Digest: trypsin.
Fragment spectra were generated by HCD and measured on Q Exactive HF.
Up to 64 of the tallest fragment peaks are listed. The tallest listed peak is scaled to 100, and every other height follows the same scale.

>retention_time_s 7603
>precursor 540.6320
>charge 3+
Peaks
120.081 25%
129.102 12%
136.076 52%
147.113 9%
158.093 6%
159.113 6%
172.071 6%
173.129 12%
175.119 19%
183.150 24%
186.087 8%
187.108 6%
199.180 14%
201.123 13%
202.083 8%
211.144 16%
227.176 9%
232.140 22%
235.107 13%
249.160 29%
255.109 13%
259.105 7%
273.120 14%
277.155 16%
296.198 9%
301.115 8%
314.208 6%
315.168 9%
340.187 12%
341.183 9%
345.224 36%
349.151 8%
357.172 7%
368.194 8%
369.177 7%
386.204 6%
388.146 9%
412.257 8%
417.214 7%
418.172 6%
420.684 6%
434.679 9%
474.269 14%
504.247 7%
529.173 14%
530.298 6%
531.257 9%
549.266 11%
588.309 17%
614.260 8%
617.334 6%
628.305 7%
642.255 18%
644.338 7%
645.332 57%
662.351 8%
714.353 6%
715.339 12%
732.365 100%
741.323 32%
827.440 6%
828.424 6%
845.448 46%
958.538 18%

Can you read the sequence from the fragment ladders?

The precursor appears at m/z 540.6320 with charge 3+; its neutral mass is 1618.874 Da.

y series, C-terminal residue first, counted from water plus a proton (19.018):
y1 175.119: +156.101 = R
y2 232.140: +57.021 = G
y3 345.224: +113.084 = L/I
y4 474.269: +129.045 = E
y5 588.309: +114.040 = N
y6 645.332: +57.023 = G
y7 732.365: +87.033 = S
y8 845.448: +113.083 = L/I
y9 958.538: +113.090 = L/I
Subtract the last y ion from the whole peptide (MH+): 661.34 = a gap (residues unknown)

b series | from N-terminus | start H+ (1.007):
b2 277.155: +276.148 = a mass that would fit L/I + Y
b 549.266: +272.111 = a gap (residues unknown)
b 662.351: +113.085 = L/I

From these steps alone: [276.148][272.111]LLLSGNELGR. Mass does not tell L from I, so L stands for either.

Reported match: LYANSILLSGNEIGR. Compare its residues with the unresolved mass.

LY weighs 276.147, for the gap of 276.148.
ANS weighs 272.112, for the gap of 272.111.
Peptide mass: 1618.868 Da (calculated).

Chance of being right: 99%
Explained peaks:
m/z 732.365: y7
m/z 645.332: y6
m/z 136.076: Y immonium
m/z 845.448: y8
m/z 345.224: y3
m/z 249.160: a2
m/z 232.140: y2
m/z 175.119: y1
m/z 958.538: y9
m/z 588.309: y5
m/z 277.155: b2
m/z 273.120: internal ANS
m/z 199.180: internal IL-CO
m/z 474.269: y4
m/z 255.109: internal ANS-H2O
m/z 201.123: internal SI
m/z 235.107: internal YA
m/z 173.129: internal SI-CO
m/z 715.339: y7-NH3
m/z 549.266: b5
m/z 315.168: internal NSI
m/z 227.176: internal IL
m/z 388.146: internal SGNE
m/z 296.198: internal SIL-H2O
m/z 531.257: b5-H2O
m/z 662.351: b6
m/z 202.083: internal NS
m/z 349.151: internal YAN
m/z 301.115: internal GNE
m/z 186.087: internal AN
m/z 628.305: y6-NH3
m/z 259.105: internal SGN
m/z 644.338: b6-H2O
m/z 158.093: y1-NH3
m/z 714.353: y7-H2O
m/z 828.424: y8-NH3
m/z 386.204: internal ANSI
m/z 314.208: internal SIL
m/z 827.440: y8-H2O
m/z 172.071: internal GN